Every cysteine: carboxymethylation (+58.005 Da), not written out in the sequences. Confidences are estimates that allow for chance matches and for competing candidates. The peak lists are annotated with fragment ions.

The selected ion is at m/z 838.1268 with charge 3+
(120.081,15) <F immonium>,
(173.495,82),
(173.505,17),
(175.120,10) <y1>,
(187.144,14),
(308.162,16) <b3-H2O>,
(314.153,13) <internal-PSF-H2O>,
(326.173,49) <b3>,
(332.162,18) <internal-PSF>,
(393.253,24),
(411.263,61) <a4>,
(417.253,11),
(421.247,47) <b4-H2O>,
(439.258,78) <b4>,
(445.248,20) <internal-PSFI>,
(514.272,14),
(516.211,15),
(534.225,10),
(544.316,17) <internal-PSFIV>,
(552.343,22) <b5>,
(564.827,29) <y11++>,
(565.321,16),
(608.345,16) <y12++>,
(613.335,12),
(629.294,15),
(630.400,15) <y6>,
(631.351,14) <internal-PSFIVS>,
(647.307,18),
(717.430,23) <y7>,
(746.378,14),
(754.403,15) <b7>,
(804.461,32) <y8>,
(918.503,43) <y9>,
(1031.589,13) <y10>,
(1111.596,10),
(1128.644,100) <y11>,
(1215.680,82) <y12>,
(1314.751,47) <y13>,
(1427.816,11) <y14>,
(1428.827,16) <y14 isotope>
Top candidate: [Gln->pyro-Glu]-QITIIDSPSFIVSPLNSSSALALR
Estimated confidence: 99%
Modified residues: cyclisation to pyroglutamate on the N-terminus; Calculated mass: 2511.3585 Da; Mass error: +0.0 ppm; Share of listed intensity explained: 75%; Bond coverage: 14 of 23; Taxon: Homo sapiens

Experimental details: Source organism: Homo sapiens. Conditions of this sample: material: immortalized podocytes, streptavidin pulldown; treatment: BioID bait Cdc42; genotype: wild type. Proteins were proteolysed with trypsin. These spectra were measured on Orbitrap Fusion.